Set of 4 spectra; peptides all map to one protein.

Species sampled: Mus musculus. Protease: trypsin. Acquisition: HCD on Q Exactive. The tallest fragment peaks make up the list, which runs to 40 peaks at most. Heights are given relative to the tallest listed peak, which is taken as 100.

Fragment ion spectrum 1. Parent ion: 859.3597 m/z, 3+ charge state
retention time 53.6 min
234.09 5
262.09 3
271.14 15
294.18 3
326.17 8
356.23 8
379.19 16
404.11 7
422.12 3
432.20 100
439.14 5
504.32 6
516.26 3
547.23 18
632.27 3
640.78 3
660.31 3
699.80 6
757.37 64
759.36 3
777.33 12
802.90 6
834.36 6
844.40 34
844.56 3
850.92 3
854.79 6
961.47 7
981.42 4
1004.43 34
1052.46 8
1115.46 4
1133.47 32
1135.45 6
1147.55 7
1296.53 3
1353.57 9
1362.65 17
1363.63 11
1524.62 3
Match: C[+57.0215]TC[+57.0215]K[+114.0429]LGFAGNGYEC[+57.0215]SPIDPC[+57.0215]R - good
Fragment assignments: y3 = 432.20 | y4 = 547.23 | y5 = 660.31 | y6 = 757.37 | y6²⁺ = 379.19 | y7 = 844.40 | y8 = 1004.43 | y9 = 1133.47 | y10 = 1296.53 | y11 = 1353.57 | y13 = 1524.62 | b2 = 262.09 | b3 = 422.12 | b5 = 777.33 | b6 = 834.36 | b7 = 981.42 | b8 = 1052.46 | b11²⁺ = 640.78 | y9-H2O = 1115.46 | b3-H2O = 404.11 | b11-NH3²⁺ = 632.27 | a2 = 234.09 | internal-PID = 326.17 | internal-K[+114.0429]L = 356.23 | internal-C[+57.0215]K[+114.0429]L = 516.26

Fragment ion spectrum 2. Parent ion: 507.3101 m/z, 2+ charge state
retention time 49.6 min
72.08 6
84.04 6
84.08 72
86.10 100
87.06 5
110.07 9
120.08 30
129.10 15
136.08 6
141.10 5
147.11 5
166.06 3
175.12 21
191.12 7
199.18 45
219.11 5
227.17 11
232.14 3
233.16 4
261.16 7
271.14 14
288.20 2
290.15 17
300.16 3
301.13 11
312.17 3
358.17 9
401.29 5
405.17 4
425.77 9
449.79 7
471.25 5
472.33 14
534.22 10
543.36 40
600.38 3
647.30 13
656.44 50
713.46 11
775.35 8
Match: DK[+114.0429]LAAILR - firm
Fragment assignments: y1 = 175.12 | y2 = 288.20 | y3 = 401.29 | y4 = 472.33 | y5 = 543.36 | y6 = 656.44 | y7²⁺ = 449.79 | b2 = 358.17 | b3 = 471.25 | internal-IL-CO = 199.18 | internal-IL = 227.17 | imm. L/I = 86.10

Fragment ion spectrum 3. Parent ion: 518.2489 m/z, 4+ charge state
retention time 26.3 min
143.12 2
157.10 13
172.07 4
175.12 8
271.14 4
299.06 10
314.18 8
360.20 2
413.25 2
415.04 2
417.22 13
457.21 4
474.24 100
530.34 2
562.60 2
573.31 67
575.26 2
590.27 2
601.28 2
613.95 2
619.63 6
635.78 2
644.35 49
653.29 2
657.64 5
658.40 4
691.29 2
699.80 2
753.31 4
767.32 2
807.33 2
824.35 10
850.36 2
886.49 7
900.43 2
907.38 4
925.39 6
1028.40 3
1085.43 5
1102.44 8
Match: VGNGGC[+57.0215]HGLATC[+57.0215]K[+114.0429]AVGGGQR - firm
Fragment assignments: y1 = 175.12 | y3 = 360.20 | y4 = 417.22 | y5 = 474.24 | y6 = 573.31 | y7 = 644.35 | y8 = 886.49 | y15³⁺ = 562.60 | y17²⁺ = 900.43 | y19³⁺ = 657.64 | b2 = 157.10 | b3 = 271.14 | y5-NH3 = 457.21 | internal-GN = 172.07 | internal-K[+114.0429]A = 314.18 | internal-K[+114.0429]AV = 413.25 | internal-ATC[+57.0215]K[+114.0429] = 575.26

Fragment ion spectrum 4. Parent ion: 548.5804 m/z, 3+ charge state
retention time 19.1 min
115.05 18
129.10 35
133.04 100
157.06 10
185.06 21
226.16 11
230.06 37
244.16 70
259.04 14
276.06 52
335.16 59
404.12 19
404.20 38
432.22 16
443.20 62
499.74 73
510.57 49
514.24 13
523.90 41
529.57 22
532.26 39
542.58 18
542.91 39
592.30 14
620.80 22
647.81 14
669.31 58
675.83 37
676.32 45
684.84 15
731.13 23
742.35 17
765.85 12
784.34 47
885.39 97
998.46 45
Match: C[+57.0215]DQK[+114.0429]ITDHQC[+57.0215]PK - firm
Fragment assignments: y2 = 244.16 | y3 = 404.20 | y4 = 532.26 | y5 = 669.31 | y5²⁺ = 335.16 | y6 = 784.34 | y7 = 885.39 | y7²⁺ = 443.20 | y8 = 998.46 | y8²⁺ = 499.74 | y9²⁺ = 620.80 | y10²⁺ = 684.84 | y11²⁺ = 742.35 | b2 = 276.06 | b3 = 404.12 | y1-H2O = 129.10 | y2-H2O = 226.16 | y10-H2O²⁺ = 675.83 | y10-NH3²⁺ = 676.32 | a1 = 133.04 | prec-H2O³⁺ = 542.58 | prec-NH3³⁺ = 542.91

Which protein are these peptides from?
Stabilin-1 (Stab1, Q8R4Y4).